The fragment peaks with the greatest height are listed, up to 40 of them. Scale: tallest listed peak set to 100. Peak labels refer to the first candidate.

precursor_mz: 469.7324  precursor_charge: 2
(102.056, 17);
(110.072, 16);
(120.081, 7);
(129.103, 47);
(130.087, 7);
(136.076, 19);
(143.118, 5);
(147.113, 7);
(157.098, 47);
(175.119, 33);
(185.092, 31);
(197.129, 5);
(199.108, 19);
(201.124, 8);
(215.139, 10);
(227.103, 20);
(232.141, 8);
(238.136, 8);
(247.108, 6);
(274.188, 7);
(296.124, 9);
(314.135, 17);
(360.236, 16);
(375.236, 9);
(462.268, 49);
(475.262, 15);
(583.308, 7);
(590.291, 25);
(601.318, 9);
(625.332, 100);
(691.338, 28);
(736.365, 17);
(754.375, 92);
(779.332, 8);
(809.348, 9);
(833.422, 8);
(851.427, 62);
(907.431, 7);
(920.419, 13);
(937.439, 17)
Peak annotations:
m/z 175.119: y1 +R
m/z 274.188: y2 +V
m/z 375.236: y3 +T
m/z 462.268: y4 +S
m/z 625.332: y5 +Y
m/z 754.375: y6 +E
m/z 851.427: y7 +P
m/z 185.092: b2 +SP
m/z 314.135: b3 +E
m/z 736.365: y6-H2O
m/z 833.422: y7-H2O
m/z 296.124: b3-H2O
m/z 157.098: a2
m/z 199.108: int. PE-CO
m/z 201.124: int. TV
m/z 227.103: int. PE
m/z 102.056: immonium E
m/z 136.076: immonium Y
Leading candidate: SPEYSTVR
Chance of being right: 99%
Runners-up: -
Mods: none
Calculated monoisotopic mass: 937.4505 Da
Species: Trypanosoma brucei

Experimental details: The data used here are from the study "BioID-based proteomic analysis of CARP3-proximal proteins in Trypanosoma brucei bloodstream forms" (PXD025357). The biological source of the sample is Trypanosoma brucei. Experimental condition: material: cells; time: bloodstream form. Protease used: trypsin. These spectra were measured on Q Exactive. Charge deconvolution was applied to those fragments whose charge was readable.